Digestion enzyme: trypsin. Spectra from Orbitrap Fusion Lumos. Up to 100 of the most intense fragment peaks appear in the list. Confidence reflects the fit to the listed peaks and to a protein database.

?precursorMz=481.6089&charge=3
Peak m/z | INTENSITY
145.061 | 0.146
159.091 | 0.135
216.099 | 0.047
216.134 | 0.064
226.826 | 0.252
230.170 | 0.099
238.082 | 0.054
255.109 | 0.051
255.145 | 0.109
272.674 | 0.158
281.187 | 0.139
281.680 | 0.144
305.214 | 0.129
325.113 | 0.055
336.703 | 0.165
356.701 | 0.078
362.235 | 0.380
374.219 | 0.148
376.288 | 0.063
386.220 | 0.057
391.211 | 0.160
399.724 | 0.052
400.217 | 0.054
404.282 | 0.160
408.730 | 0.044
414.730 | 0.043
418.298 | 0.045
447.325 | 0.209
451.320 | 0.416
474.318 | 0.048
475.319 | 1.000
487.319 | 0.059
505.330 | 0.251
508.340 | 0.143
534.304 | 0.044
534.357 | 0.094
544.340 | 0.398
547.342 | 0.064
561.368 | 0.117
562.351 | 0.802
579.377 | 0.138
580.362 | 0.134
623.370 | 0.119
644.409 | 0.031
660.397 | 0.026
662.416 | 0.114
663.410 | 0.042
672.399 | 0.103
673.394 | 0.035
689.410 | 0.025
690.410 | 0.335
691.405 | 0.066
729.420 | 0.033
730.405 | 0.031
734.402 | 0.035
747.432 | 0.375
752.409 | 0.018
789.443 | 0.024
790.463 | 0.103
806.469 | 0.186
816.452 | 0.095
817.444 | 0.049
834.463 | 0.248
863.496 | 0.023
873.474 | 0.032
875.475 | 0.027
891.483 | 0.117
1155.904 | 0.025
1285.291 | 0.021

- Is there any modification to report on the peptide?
  Yes, specifically a TMTpro tag on the N-terminus and a TMTpro tag on K7.

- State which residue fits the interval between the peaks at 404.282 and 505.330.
  That is a gap of 101.048, so it matches threonine (T) (residue mass 101.048).

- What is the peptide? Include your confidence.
  (+304.21)-VTWEDGK(+304.21) (prob. 0.98)

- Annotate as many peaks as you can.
  159.09 -> imm W | 305.21 -> intact tag | 376.29 -> a1 | 404.28 -> b1 | 451.32 -> y1 | 487.32 -> b2-H2O | 505.33 -> b2 | 508.34 -> y2 | 623.37 -> y3 | 663.41 -> a3 | 673.39 -> b3-H2O | 691.41 -> b3 | 734.40 -> y4-H2O | 752.41 -> y4